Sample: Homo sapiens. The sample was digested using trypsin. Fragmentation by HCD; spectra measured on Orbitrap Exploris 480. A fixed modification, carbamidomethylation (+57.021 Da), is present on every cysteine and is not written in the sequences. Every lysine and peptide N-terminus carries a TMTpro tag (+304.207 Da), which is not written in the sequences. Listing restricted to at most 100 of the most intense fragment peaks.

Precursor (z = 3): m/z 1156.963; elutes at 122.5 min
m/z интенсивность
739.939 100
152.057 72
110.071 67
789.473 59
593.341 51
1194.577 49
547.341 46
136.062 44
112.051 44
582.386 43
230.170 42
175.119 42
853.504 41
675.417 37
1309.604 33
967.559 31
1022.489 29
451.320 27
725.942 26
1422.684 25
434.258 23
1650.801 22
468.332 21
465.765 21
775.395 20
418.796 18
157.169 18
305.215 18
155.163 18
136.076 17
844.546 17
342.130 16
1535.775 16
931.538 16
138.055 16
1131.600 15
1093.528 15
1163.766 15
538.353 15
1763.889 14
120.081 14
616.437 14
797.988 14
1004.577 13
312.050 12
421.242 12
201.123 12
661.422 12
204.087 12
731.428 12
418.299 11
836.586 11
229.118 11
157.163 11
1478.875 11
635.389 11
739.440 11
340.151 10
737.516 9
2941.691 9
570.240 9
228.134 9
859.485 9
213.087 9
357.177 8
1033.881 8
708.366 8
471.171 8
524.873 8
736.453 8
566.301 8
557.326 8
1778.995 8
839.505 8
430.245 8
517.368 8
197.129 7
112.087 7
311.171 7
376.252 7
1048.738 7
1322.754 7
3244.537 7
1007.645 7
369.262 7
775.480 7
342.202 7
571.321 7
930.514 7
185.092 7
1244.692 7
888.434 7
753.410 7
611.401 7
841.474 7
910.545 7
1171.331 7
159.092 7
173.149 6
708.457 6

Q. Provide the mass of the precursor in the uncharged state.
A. Using (m/z − 1.00728) × 3, the mass is 3467.867 Da.

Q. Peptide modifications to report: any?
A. No, none to report.

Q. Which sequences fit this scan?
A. {"KVVLDGEEVQIDILDTAGQEDYAAIR": "near certain, 99%"}

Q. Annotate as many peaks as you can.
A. 112.087 = imm. R-NH3; 136.076 = imm. Y; 175.119 = y1; 201.123 = internal LD-CO; 228.134 = internal VQ; 229.118 = internal LD; 305.215 = intact tag; 342.202 = internal IDI; 357.177 = internal EVQ; 369.262 = b1 2+; 418.796 = b2 2+; 468.332 = b3 2+; 524.873 = b4 2+; 582.386 = b5 2+; 593.341 = y5; 675.417 = b7 2+; 708.366 = y6; 731.428 = b8-NH3 2+; 737.516 = b1; 739.939 = b8 2+; 789.473 = b9 2+; 836.586 = b2; 853.504 = b10 2+; 967.559 = b12 2+; 1022.489 = y9; 1048.738 = b4; 1093.528 = y10; 1163.766 = b5; 1194.577 = y11; 1309.604 = y12; 1422.684 = y13; 1478.875 = b8; 1535.775 = y14; 1650.801 = y15; 1763.889 = y16